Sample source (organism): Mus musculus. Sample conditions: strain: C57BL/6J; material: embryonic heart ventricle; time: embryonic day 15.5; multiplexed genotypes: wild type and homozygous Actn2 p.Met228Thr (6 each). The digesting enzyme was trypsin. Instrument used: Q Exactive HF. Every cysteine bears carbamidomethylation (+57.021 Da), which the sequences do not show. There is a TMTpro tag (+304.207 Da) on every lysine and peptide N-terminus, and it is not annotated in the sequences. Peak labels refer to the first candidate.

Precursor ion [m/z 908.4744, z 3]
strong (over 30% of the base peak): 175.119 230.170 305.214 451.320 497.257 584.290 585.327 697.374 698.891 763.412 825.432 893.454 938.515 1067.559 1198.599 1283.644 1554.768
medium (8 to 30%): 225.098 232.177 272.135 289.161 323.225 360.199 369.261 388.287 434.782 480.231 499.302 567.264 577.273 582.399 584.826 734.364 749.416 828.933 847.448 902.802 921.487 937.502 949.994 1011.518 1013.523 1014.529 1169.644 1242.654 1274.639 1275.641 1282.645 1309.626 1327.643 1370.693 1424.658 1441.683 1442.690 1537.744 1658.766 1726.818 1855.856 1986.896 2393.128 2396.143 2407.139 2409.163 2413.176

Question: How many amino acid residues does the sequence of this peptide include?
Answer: Residue count: 18.

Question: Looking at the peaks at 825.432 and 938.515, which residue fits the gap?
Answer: Taking the difference yields 113.083, in agreement with leucine or isoleucine (L/I), residue mass 113.084.

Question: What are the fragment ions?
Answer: 175.119 = y1 | 289.161 = y2 | 360.199 = y3 | 497.257 = y4 | 584.290 = y5 | 697.374 = y6 | 825.432 = y7 | 938.515 = y8 | 1067.559 = y9 | 1198.599 = y10 | 1327.643 = y11 | 1441.683 = y12 | 1554.768 = y13 | 1726.818 = y15 | 1855.856 = y16 | 1986.896 = y17 | 369.261 = b1²⁺ | 434.782 = b2²⁺ | 499.302 = b3²⁺ | 1169.644 = b5 | 585.327 = b5²⁺ | 698.891 = b7²⁺ | 763.412 = b8²⁺ | 828.933 = b9²⁺ | 893.454 = b10²⁺ | 949.994 = b11²⁺ | 272.135 = y2-NH3 | 480.231 = y4-NH3 | 567.264 = y5-NH3 | 921.487 = y8-NH3 | 1309.626 = y11-H2O | 1424.658 = y12-NH3 | 1537.744 = y13-NH3 | 902.802 = precursor-NH3³⁺ | 225.098 = internal SH | 305.214 = whole tag | 1442.690 = y12 M+1

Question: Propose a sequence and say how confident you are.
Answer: KMEGDLNEMEIQLSHANR (prob. 0.99)

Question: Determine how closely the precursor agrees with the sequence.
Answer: With a calculated m/z of 908.4749, the error comes to -0.5 ppm.

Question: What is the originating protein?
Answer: Myosin-7 (Myh7, Q91Z83), residues 1617 to 1634 (not unique: other genes encoding it, 1).

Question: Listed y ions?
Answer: y1, y2, y3, y4, y5, y6, y7, y8, y9, y10, y11, y12, y13, y15, y16 and y17.

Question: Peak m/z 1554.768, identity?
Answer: The ion y13 accounts for m/z 1554.768: the last 13 residues (LNEMEIQLSHANR), charge 1+.